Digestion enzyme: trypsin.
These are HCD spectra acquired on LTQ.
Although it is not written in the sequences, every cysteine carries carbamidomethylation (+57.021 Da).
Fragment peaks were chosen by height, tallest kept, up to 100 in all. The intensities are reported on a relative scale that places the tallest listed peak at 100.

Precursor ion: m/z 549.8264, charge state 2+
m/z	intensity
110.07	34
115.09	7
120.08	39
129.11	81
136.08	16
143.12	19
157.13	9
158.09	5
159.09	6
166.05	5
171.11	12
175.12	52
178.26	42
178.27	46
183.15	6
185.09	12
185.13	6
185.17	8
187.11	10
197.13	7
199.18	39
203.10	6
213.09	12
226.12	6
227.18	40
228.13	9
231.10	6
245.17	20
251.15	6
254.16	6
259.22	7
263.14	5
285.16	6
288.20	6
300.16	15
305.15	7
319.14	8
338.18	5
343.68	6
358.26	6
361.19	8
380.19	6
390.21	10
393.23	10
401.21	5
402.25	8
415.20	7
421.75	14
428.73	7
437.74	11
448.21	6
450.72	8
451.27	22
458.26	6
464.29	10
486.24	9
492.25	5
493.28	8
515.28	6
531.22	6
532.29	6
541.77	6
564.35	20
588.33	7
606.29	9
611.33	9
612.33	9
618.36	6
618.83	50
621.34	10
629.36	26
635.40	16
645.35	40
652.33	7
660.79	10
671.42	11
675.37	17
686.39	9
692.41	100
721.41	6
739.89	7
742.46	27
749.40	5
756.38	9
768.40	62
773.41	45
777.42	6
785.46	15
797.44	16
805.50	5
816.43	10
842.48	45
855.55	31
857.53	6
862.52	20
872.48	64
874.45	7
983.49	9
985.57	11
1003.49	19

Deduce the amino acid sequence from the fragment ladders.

Precursor: m/z 549.8264; charge: 2+; neutral mass: 1097.638 Da.

The y series is read from the C-terminus and starts from water plus a proton (19.018):
y1 175.12: +156.10 = R
y3 402.25: +227.13 = possibly A + R, or L/I + N, or Q + V (order not shown)
y4 588.33: +186.08 = W
y5 645.35: +57.02 = G
y6 773.41: +128.06 = Q
y7 872.48: +99.07 = V
y8 985.57: +113.09 = L/I
Last y ion to whole peptide (MH+): 113.08 = L/I

From these steps alone: LLVQGW(227.13 Da)R. Mass does not tell L from I, so L stands for either.

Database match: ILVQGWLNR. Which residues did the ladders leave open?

LN weighs 227.127, for the gap of 227.13.
The whole peptide comes to 1097.635 Da, against 1097.638 measured.

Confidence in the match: 99%
Assignments:
158.09: y1-NH3+
159.09: W immonium
175.12: y1+
199.18: a2+
227.18: b2+
402.25: y3+
588.33: y4+
645.35: y5+
756.38: y6-NH3+
773.41: y6+
872.48: y7+
985.57: y8+